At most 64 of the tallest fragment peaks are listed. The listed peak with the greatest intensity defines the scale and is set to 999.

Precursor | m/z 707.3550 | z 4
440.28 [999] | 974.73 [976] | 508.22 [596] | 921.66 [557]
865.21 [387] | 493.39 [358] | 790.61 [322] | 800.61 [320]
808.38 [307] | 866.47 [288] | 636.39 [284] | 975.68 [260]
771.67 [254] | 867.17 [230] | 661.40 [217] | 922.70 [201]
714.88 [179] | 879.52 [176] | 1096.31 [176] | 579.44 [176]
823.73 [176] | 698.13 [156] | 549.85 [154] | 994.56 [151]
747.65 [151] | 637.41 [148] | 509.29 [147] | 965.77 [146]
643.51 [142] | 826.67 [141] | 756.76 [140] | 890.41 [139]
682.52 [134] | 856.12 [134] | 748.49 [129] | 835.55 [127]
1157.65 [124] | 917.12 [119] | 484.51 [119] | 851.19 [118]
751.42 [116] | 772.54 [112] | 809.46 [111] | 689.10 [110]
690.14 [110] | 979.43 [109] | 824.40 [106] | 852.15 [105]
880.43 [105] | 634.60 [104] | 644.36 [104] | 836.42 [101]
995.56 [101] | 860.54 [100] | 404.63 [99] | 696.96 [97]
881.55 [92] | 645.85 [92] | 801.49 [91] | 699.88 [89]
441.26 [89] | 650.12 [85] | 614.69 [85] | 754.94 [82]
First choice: TGAEVKRQDIESNLQYDAGDKGIYR
Confidence: very strong, 99%
PTMs: none; Molecular formula: C120H192N36O43; Bond coverage: 13 of 24; Neutral mass: 2825.391 Da; Order not shown by the fragments: T1-V5, K6-D9, S12-N13, G22-R25
Peaks accounted for:
440.28: y8(2+) or b5-H2O
493.39: b9(2+)
508.22: y4
509.29: y4+i
549.85: b10(2+)
636.39: y5
637.41: y5+i
643.51: y11(2+)
699.88: y12(2+)
714.88: b13(2+)
751.42: y6
771.67: b14(2+)
790.61: y20(3+)
800.61: y14(2+)
808.38: y7
809.46: y7+i
835.55: b15(2+)
865.21: y15(2+)
879.52: y8
880.43: y8+i
917.12: b16(2+)
921.66: y16(2+)
974.73: b17(2+)
994.56: y9
995.56: y9+i
1096.31: b20(2+)
1157.65: y10

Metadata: For digestion, trypsin was used. Spectra were recorded on LTQ Orbitrap Elite using CID fragmentation. Fragment m/z values are accurate only to about 0.5.